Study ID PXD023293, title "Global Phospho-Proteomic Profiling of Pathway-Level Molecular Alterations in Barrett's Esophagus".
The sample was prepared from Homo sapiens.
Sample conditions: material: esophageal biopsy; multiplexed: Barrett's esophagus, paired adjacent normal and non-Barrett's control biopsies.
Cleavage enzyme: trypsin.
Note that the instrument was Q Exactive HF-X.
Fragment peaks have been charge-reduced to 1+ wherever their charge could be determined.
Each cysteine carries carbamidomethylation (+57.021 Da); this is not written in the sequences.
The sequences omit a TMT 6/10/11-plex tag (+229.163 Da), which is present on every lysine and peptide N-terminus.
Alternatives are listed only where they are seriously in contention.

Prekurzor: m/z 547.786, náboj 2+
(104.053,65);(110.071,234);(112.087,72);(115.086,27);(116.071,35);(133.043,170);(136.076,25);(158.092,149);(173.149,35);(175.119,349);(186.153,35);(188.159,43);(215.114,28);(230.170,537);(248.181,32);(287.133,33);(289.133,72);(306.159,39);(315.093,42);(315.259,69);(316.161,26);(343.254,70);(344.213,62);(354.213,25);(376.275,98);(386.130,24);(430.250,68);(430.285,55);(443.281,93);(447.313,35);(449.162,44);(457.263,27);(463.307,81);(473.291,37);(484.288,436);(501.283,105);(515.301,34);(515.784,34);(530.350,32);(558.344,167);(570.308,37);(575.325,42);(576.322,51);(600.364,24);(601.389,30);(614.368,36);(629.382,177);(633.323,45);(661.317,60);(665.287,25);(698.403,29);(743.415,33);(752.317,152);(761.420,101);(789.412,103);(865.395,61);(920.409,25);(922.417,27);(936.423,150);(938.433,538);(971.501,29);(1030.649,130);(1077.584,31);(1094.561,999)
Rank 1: LSQACMR (firm)
Modifications: only the fixed ones | Formula: C41[13C]4H80N13[15N]O13S2 | Bonds covered: 6 of 6 | Taxon: Homo sapiens | Measured neutral mass: 1093.557 Da | Order not fixed by the main ion series: none
Identified fragments:
parent	1094.561
intact tag	230.170
y1	175.119
b4	629.382
imm C(cam)	133.043
b3	558.344
y6	752.317
y1-17	158.092
b5	789.412
a5	761.420
y2-17	289.133
imm R-17	112.087
b1	343.254
a1	315.259
imm M	104.053
b2	430.285
y3-17	449.162
y2	306.159
SQA internal	287.133
a3	530.350
a4	601.389
y5	665.287